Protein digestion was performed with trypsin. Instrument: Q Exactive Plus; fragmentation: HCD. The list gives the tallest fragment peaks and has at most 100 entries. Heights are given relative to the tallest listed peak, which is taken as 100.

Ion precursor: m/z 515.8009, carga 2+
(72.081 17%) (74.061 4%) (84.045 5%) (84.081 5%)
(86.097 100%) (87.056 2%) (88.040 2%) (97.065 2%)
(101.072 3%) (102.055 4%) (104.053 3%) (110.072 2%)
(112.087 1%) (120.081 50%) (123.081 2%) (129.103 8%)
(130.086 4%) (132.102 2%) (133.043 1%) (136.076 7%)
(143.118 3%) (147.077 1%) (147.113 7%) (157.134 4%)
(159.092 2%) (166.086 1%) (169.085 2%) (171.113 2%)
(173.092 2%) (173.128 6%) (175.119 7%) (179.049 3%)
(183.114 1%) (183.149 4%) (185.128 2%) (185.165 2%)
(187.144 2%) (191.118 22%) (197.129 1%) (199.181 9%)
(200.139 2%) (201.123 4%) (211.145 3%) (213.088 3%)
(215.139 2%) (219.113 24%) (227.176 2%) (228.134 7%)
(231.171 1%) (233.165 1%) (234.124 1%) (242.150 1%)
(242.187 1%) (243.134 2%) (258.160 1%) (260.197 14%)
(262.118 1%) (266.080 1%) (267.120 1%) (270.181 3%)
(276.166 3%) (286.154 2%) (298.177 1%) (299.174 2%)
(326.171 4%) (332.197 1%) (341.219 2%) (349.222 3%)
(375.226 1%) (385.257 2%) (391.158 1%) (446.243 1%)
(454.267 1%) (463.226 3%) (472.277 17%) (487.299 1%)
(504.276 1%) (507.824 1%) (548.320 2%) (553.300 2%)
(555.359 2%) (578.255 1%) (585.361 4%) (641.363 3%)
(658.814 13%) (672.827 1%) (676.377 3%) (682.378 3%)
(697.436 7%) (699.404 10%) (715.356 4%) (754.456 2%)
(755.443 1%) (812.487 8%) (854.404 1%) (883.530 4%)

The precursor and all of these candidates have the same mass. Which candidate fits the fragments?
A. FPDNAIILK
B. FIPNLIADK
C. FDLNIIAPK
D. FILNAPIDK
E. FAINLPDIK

E
The b and y ions that match come to 3 for A, 2 for B, 2 for C, 4 for D and 11 for E.

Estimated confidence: 99%
Interpreted peaks: 147.113 [y1]; 260.197 [y2]; 375.226 [y3]; 472.277 [y4]; 585.361 [y5]; 699.404 [y6]; 812.487 [y7]; 883.530 [y8]; 219.113 [b2]; 332.197 [b3]; 446.243 [b4]; 129.103 [y1-H2O]; 130.086 [y1-NH3]; 242.187 [y2-H2O]; 454.267 [y4-H2O]; 682.378 [y6-NH3]; 191.118 [a2]; 157.134 [int AI-CO]; 183.149 [int LP-CO]; 185.128 [int AI]; 200.139 [int IN-CO]; 211.145 [int LP]; 213.088 [int PD]; 228.134 [int IN]; 299.174 [int AIN]; 326.171 [int LPD]; 341.219 [int INL]; 84.081 [immonium K-NH3]; 86.097 [immonium L/I]; 87.056 [immonium N]; 88.040 [immonium D]; 120.081 [immonium F]